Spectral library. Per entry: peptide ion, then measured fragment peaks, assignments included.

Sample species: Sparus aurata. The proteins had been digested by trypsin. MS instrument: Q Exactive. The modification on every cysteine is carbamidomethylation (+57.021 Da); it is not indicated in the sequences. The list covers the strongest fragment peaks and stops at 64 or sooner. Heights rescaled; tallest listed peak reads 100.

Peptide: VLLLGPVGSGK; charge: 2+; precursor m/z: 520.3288
(72.081;26) [V immonium] (74.060;11) (84.045;5) (84.081;10) [K-17 immonium] (86.097;100) [L/I immonium]
(88.040;3) (91.058;3) (101.071;3) (102.055;4) (110.071;14)
(115.086;2) (120.081;10) (129.102;11) [y1-18] (130.086;5) [y1-17] (136.075;7)
(143.117;4) [int LG-28] (147.112;9) [y1] (155.081;2) [int GP] (167.055;7) (169.133;7) [int PV-28]
(171.112;3) [int LG] (173.128;3) (175.118;4) (181.096;3) (185.164;28) [a2]
(187.143;6) (195.087;4) (197.128;5) [int PV] (199.180;14) [int LL-28] (201.123;2)
(213.159;32) [b2] (215.138;3) (227.174;7) [int LL] (234.144;2) (260.196;4)
(266.124;2) (277.117;2) (281.221;2) (291.165;2) [y3] (299.060;13)
(300.154;2) (301.057;3) (326.242;8) [b3] (331.196;2) (345.975;2)
(348.186;8) [y4] (366.717;3) (395.167;3) (428.249;9) (437.213;2)
(473.238;3) (478.203;6) (496.213;6) (505.280;3) (536.306;4)
(544.307;7) [y6] (566.254;3) (601.328;23) [y7] (679.340;2) (702.377;3)
(714.411;13) [y8] (724.325;2) (732.426;3) (827.495;10) [y9]
Estimated probability: 0.99

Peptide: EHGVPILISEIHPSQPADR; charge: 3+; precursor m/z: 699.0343
(147.112;21) (166.060;8) (173.128;29) [int IS-28] (175.118;28) [y1] (183.148;36) [int PI-28]
(187.107;7) (187.143;9) (199.107;8) (201.122;17) [int IS] (207.112;12)
(211.143;28) [int PI] (215.138;7) (221.102;14) (227.101;12) (230.113;9)
(233.130;8) (235.106;7) (235.118;13) [int HP] (244.092;8) (244.164;11)
(246.180;11) (249.097;31) [b2-18] (249.159;7) (251.149;8) [int IH] (258.143;7)
(267.107;45) [b2] (300.154;7) (306.118;27) [b3-18] (324.129;55) [b3] (324.226;21) [int PIL]
(358.183;11) (377.191;29) (395.202;15) [a4] (405.186;17) [b4-18] (423.196;22) [b4]
(437.311;7) [int PILI] (443.217;8) (458.233;15) [y4] (470.186;17) (511.227;8)
(587.783;9) (589.843;7) (608.282;8) (618.800;8) [y11^2+] (653.384;10) [int PILISE]
(657.352;7) (715.358;42) (731.884;10) [y13^2+] (732.383;12) [y13^2+ isotope] (766.467;9)
(770.375;100) [y7] (788.375;9) (822.394;19) (836.951;45) [y15^2+] (868.319;7)
(890.411;8) [y8-17] (903.523;12) (907.434;34) [y8] (915.479;8) (918.400;8)
(1020.517;12) [y9] (1149.551;9) [y10] (1236.592;27) [y11] (1349.671;11) [y12]
Estimated probability: 0.99

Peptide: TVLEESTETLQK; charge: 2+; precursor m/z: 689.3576
(101.071;18) [Q immonium] (102.055;9) [E immonium] (110.071;17) (115.086;5) (120.080;64)
(129.102;39) [y1-18] (130.086;20) [y1-17] (136.075;11) (143.081;10) (147.112;30) [y1]
(173.128;100) [a2] (175.118;13) (185.164;8) [int VL-28] (189.086;7) (195.076;6)
(201.122;62) [b2] (203.065;8) (212.102;7) (213.159;6) [int VL] (215.138;19) [int TL]
(223.154;8) (227.138;10) (230.112;11) (234.143;11) (243.133;21) [int LE]
(255.133;7) (257.159;7) [y2-18] (258.144;15) [y2-17] (272.122;7) (275.170;16) [y2]
(294.143;6) (299.170;7) (311.170;6) (312.154;5) (314.206;9) [b3]
(326.169;6) (332.122;16) (385.217;9) (386.201;12) (388.253;6) [y3]
(391.143;7) (403.228;7) (433.170;11) (451.179;9) (489.301;11) [y4]
(502.296;14) (630.354;8) (631.291;8) (676.359;6) (685.361;5)
(701.390;41) (719.387;8) [y6] (747.397;10) (800.458;29) (806.422;20) [y7]
(875.452;15) (911.489;7) (917.455;5) [y8-18] (928.514;12) (935.462;25) [y8]
(991.520;9) (1029.560;10) (1064.506;22) [y9] (1177.589;23) [y10]
Estimated probability: 0.99